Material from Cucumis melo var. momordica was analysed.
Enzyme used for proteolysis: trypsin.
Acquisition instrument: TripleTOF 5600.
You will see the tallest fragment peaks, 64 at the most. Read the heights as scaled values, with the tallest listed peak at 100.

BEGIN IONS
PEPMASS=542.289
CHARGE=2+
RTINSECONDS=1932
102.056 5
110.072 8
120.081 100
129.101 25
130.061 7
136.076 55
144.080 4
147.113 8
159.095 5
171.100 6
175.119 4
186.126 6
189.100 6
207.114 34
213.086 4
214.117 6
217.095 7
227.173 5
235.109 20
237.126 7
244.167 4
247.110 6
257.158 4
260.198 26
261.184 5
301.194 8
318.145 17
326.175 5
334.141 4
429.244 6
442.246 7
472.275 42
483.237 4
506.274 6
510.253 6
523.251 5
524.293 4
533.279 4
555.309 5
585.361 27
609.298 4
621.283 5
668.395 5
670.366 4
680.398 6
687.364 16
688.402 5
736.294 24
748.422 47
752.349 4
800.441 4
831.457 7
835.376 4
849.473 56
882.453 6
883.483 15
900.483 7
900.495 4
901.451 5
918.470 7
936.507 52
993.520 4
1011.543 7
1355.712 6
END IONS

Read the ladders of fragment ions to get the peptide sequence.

Precursor record: m/z 542.289 | charge 2+ | neutral mass 1082.563 Da.

The y series is read from the C-terminus and starts from water plus a proton (19.018):
y1 147.113: +128.095 = K
y2 260.198: +113.085 = L/I
y4 472.275: +212.077 = possibly D + P (order not shown)
y5 585.361: +113.086 = L/I
y6 748.422: +163.061 = Y
y7 849.473: +101.051 = T
y8 936.507: +87.034 = S
Beyond the last y ion, up to the whole peptide (MH+): 147.06 = F

Putting the steps together: FSTYL{212.077}LK. This is not a full sequence. Any L could be I.

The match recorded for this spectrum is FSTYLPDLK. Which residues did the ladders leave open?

The gap of 212.077 is PD, calculated 212.080.
Whole peptide: calculated 1082.565 Da, measured 1082.563.

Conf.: 99%
Annotation:
120.081,imm. F
849.473,y7
136.076,imm. Y
936.507,y8
748.422,y6
472.275,y4
207.114,a2
585.361,y5
260.198,y2
129.101,y1-H2O
235.109,b2
318.145,b3-H2O
147.113,y1
217.095,b2-H2O
831.457,y7-H2O
213.086,internal PD
533.279,precursor-H2O++